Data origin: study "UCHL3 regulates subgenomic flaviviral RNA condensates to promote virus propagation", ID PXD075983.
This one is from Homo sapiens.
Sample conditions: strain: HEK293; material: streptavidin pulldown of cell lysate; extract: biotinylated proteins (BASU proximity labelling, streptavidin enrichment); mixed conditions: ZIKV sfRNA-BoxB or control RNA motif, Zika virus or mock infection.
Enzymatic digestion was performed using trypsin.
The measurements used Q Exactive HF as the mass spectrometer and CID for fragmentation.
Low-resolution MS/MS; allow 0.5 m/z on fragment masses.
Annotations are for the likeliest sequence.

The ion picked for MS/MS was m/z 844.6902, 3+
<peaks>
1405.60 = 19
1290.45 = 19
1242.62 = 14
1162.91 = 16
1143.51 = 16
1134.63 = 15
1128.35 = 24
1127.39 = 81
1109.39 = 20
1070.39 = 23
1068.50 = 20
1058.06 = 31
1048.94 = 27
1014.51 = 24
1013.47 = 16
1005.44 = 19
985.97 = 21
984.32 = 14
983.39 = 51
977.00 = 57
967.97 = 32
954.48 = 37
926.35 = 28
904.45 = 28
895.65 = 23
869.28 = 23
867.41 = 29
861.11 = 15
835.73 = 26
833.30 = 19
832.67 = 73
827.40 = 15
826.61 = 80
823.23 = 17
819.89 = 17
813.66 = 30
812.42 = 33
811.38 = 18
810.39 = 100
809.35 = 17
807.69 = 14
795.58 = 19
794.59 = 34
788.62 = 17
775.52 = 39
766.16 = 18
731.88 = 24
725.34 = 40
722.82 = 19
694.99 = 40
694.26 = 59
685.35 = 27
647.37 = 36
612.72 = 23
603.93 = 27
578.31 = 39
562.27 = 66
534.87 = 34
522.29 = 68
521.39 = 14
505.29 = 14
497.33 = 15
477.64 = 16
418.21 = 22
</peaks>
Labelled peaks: 418.21 [y(7)]; 505.29 [y(8) or a(4)]; 562.27 [y(9)]; 647.37 [b(6)]; 722.82 [b(15)-H2O++]; 725.34 [y(10)]; 731.88 [b(15)++]; 775.52 [b(16)++]; 810.39 [b(7)]; 811.38 [b(7) M+1]; 812.42 [y(11)]; 832.67 [b(18)++]; 861.11 [b(19)++]; 867.41 [b(8)]; 869.28 [y(12)]; 895.65 [b(20)-H2O++]; 904.45 [b(20)++]; 926.35 [y(13)]; 954.48 [b(9)]; 977.00 [b(21)-H2O++]; 983.39 [y(14)]; 984.32 [y(14) M+1]; 985.97 [b(21)++]; 1005.44 [b(22)-H2O++]; 1014.51 [b(22)++]; 1058.06 [b(23)++]; 1068.50 [b(11)]; 1070.39 [y(15)]; 1109.39 [y(16)-H2O]; 1127.39 [y(16)]; 1128.35 [y(16) M+1]; 1134.63 [b(26)-H2O++]; 1143.51 [b(26)++]; 1242.62 [b(13)]; 1290.45 [y(17)]; 1405.60 [b(14)]
Candidates, best first:
1. (tmtpro)-GGGGGGYGSGGSSYGSGGGSYGSGGGGGGG, probability 99%
PTMs: a TMTpro tag on the N-terminus
Calculated monoisotopic mass: 2531.0506 Da
Explained intensity: 59%
Bond coverage: 17 of 29
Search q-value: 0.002
Taxon: Homo sapiens
Neutral mass: 2531.049 Da
Peptide ends: one end was not made by the enzyme
Order not shown by the fragments: G1-G6